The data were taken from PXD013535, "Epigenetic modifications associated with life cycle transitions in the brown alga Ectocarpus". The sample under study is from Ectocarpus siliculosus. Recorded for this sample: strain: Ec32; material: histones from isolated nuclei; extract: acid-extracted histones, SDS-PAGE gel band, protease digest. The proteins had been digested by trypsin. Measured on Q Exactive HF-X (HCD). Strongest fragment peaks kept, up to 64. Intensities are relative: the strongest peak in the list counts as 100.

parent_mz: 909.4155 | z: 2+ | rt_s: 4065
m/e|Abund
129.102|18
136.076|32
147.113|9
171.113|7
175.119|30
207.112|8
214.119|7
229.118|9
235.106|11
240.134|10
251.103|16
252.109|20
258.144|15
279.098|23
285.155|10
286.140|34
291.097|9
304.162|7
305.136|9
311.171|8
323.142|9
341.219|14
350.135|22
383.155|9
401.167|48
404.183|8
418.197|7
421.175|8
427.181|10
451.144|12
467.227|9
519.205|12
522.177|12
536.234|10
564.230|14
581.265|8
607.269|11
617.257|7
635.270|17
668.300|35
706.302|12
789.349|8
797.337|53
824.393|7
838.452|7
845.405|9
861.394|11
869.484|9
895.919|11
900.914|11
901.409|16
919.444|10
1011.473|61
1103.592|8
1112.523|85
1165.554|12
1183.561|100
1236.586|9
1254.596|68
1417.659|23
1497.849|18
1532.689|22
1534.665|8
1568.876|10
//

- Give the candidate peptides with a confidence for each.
  DGIDYAATTIQ(+0.98)SNYER (0.99)

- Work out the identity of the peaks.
  136.076: immonium Y
171.113: int GI
175.119: y1
207.112: int YA-CO
229.118: int ID
235.106: int YA
251.103: int DY-CO
258.144: a3
279.098: int DY
286.140: b3
304.162: y2
350.135: int DYA
383.155: b4-H2O
401.167: b4
421.175: int DYAA
467.227: y3
536.234: a5
564.230: b5
581.265: y4
607.269: a6
617.257: b6-H2O
635.270: b6
668.300: y5
706.302: b7
789.349: b8-H2O
797.337: y6
1011.473: y8
1112.523: y9
1165.554: y10-H2O
1183.561: y10
1236.586: y11-H2O
1254.596: y11
1417.659: y12
1532.689: y13